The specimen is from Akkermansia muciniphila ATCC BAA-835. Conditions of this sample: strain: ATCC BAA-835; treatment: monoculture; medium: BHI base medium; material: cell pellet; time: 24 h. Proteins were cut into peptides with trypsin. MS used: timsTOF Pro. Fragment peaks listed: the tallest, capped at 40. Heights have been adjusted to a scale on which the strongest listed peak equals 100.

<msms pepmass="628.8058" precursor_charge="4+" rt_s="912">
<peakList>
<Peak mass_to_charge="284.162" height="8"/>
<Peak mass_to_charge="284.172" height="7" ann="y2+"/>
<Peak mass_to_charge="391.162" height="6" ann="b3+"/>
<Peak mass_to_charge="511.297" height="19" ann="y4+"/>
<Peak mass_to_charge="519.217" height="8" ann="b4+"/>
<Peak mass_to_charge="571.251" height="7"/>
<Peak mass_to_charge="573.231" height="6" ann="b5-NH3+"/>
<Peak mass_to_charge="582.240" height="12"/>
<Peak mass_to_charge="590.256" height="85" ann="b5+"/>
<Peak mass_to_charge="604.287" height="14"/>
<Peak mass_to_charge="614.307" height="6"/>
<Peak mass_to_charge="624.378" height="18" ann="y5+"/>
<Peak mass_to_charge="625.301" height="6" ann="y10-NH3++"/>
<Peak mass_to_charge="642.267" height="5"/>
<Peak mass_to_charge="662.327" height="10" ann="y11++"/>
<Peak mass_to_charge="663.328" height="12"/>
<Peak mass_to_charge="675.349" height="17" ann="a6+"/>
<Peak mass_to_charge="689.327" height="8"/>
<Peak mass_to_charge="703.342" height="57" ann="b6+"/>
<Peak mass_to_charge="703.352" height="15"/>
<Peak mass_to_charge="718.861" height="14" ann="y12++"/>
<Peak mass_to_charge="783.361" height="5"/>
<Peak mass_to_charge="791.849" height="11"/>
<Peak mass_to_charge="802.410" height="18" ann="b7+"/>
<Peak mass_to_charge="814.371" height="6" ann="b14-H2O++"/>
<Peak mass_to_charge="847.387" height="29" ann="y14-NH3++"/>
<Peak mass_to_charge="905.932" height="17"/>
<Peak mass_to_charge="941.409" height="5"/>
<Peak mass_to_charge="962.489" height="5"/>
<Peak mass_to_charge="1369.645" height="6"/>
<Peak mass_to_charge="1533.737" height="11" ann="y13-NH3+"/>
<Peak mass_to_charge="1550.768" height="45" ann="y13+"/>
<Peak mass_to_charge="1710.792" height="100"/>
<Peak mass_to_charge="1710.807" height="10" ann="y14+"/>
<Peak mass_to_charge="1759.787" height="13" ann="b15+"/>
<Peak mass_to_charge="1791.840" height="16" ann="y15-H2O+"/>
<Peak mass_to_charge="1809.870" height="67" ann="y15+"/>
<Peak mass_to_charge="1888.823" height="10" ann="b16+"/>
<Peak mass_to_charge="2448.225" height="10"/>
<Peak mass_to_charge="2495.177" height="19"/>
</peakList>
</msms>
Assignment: M(ox)KDQAIVC(cam)NIGHFDNEIQVHK, 0.99
Monoisotopic mass: 2511.1999 Da; Backbone bonds with an ion: 12 of 20; From protein: Adenosylhomocysteinase (ahcY, B2UR10); Position in protein: 328-348; Measured neutral mass: 2511.194 Da; Order not fixed by the main ion series: M1-D3, G11-N15, Q18-V19, H20-K21